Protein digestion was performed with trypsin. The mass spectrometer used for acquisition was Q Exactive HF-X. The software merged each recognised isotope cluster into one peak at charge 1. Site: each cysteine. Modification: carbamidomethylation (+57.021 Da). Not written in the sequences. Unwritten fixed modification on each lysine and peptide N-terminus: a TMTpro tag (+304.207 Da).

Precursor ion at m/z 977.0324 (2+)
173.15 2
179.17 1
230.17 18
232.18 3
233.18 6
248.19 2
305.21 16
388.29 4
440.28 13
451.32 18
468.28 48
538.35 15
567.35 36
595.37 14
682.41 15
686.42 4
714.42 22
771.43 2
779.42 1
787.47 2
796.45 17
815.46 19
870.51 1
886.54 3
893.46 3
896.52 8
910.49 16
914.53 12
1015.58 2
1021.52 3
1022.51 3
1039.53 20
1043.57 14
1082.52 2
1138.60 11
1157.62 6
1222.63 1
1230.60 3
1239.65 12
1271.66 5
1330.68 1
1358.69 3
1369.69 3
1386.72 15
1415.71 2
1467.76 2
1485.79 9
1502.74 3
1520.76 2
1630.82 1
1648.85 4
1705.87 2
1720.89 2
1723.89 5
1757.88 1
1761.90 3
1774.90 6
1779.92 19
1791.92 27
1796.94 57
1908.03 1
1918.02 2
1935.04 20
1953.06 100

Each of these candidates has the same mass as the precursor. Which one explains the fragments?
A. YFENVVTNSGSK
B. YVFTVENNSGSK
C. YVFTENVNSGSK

Chosen: B (YVFTVENNSGSK). Matches among the b and y ions: 12 for A, 22 for B and 18 for C.

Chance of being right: 0.99
Identified fragments: 305.21 whole tag, 440.28 a1, 451.32 y1, 468.28 b1, 538.35 y2, 567.35 b2, 595.37 y3, 682.41 y4, 686.42 a3, 714.42 b3, 779.42 y5-NH3, 787.47 a4, 796.45 y5, 815.46 b4, 886.54 a5, 893.46 y6-NH3, 896.52 b5-H2O, 910.49 y6, 914.53 b5, 1015.58 a6, 1021.52 y7-H2O, 1022.51 y7-NH3, 1039.53 y7, 1043.57 b6, 1138.60 y8, 1157.62 b7, 1222.63 y9-NH3, 1239.65 y9, 1271.66 b8, 1358.69 b9, 1369.69 y10-NH3, 1386.72 y10, 1415.71 b10, 1467.76 y11-H2O, 1485.79 y11, 1502.74 b11, 1953.06 prec